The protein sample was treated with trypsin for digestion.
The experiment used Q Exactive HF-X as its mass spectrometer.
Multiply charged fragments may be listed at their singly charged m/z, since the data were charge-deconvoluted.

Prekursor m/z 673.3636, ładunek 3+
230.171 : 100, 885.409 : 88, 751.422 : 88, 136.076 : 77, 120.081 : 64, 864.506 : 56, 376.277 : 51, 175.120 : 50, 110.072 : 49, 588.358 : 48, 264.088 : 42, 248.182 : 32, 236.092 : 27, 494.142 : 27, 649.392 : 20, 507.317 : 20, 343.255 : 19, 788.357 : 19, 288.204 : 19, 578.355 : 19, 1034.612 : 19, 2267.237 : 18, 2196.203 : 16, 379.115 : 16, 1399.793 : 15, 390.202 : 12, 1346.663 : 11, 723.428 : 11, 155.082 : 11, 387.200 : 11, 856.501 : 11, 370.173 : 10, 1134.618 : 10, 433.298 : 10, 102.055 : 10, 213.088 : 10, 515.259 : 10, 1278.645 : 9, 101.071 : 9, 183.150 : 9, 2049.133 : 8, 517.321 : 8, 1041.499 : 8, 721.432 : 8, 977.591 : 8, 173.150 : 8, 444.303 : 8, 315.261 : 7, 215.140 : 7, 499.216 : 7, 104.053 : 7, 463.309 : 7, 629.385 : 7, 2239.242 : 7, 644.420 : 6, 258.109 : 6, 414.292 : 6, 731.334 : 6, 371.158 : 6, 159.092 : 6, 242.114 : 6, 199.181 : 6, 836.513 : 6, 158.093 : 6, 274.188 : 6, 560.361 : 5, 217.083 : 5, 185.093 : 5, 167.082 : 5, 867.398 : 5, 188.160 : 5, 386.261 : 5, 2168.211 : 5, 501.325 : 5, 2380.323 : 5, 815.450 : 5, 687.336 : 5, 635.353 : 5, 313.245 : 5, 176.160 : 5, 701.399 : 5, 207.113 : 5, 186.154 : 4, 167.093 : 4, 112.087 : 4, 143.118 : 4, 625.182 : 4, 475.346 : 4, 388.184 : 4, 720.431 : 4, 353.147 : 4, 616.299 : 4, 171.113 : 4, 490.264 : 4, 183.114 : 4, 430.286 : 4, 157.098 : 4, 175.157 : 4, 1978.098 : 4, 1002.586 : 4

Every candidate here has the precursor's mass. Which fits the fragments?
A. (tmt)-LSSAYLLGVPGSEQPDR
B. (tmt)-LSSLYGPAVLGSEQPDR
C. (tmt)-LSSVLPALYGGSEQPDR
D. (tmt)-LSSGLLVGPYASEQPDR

Candidate A. Matched b and y ions per candidate: 15 for A, 8 for B, 8 for C and 7 for D.

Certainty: 0.99
Peak identities:
- 175.120: y1
- 387.200: y3
- 515.259: y4
- 731.334: y6
- 788.357: y7
- 885.409: y8
- 1041.499: y10
- 343.255: b1
- 430.286: b2
- 517.321: b3
- 588.358: b4
- 751.422: b5
- 864.506: b6
- 977.591: b7
- 1034.612: b8
- 158.093: y1-NH3
- 370.173: y3-NH3
- 867.398: y8-H2O
- 315.261: a1
- 560.361: a4
- 723.428: a5
- 836.513: a6
- 242.114: PGS internal
- 371.158: PGSE internal
- 499.216: PGSEQ internal
- 101.071: Imm-Q
- 102.055: Imm-E
- 112.087: Imm-R-NH3
- 136.076: Imm-Y
- 230.171: tag ion